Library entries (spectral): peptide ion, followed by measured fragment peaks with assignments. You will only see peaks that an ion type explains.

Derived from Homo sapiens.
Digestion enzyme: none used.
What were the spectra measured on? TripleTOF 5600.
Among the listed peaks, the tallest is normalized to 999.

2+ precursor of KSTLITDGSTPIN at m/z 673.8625
133.060 = 300 "y1"
246.145 = 86 "y2"
326.169 = 104 "y3-NH3"
343.195 = 624 "y3"
444.238 = 66 "y4"
515.358 = 96 "a5"
542.282 = 76 "b11-H2O 2+"
543.341 = 111 "b5"
551.308 = 72 "b11 2+"
644.410 = 172 "b6"
759.422 = 89 "b7"
804.378 = 106 "y8"
885.472 = 126 "b9-H2O"
903.482 = 93 "b9"
986.512 = 559 "b10-H2O"
1004.534 = 999 "b10"
1101.592 = 81 "b11"
1214.658 = 323 "b12"
Chance of being right: 99%

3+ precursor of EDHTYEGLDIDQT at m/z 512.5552
110.072 = 308 "imm. H"
345.145 = 460 "y3-H2O"
364.124 = 413 "b3-H2O"
382.144 = 225 "b3"
459.196 = 827 "y4-NH3"
465.173 = 294 "b4-H2O"
483.173 = 375 "b4"
573.243 = 948 "y5-H2O"
587.248 = 249 "b10 2+"
628.248 = 451 "b5-H2O"
646.252 = 256 "b5"
743.371 = 402 "y7-H2O"
757.308 = 269 "b6-H2O"
775.298 = 618 "b6"
814.292 = 214 "b7-H2O"
832.313 = 501 "b7"
945.412 = 338 "b8"
1060.430 = 999 "b9"
1173.531 = 398 "b10"
Chance of being right: 99%

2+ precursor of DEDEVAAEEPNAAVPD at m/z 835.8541
231.097 = 999 "y2"
245.077 = 152 "b2"
330.170 = 79 "y3"
342.100 = 60 "b3-H2O"
354.181 = 160 "internal PNAA"
360.113 = 49 "b3"
427.190 = 51 "internal AEEP"
453.247 = 125 "internal PNAAV"
489.155 = 105 "b4"
659.270 = 67 "b6"
730.307 = 69 "b7"
988.378 = 151 "b9"
1164.543 = 53 "y12-H2O"
1270.531 = 55 "b12"
1341.568 = 56 "b13"
1422.665 = 86 "b14-H2O"
1440.655 = 203 "b14"
Chance of being right: 99%

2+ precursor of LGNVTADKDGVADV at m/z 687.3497
233.112 = 677 "y2"
285.151 = 999 "b3"
343.157 = 348 "internal DGVA"
485.276 = 294 "b5"
799.412 = 258 "b8"
818.391 = 506 "y8"
889.421 = 434 "y9"
971.486 = 267 "b10"
990.479 = 800 "y10"
1042.549 = 268 "a11"
1070.548 = 270 "b11"
1089.566 = 272 "y11"
1113.577 = 316 "a12"
1141.562 = 277 "b12"
1238.604 = 285 "b13-H2O"
1239.598 = 338 "b13-NH3"
1256.614 = 764 "b13"
Chance of being right: 99%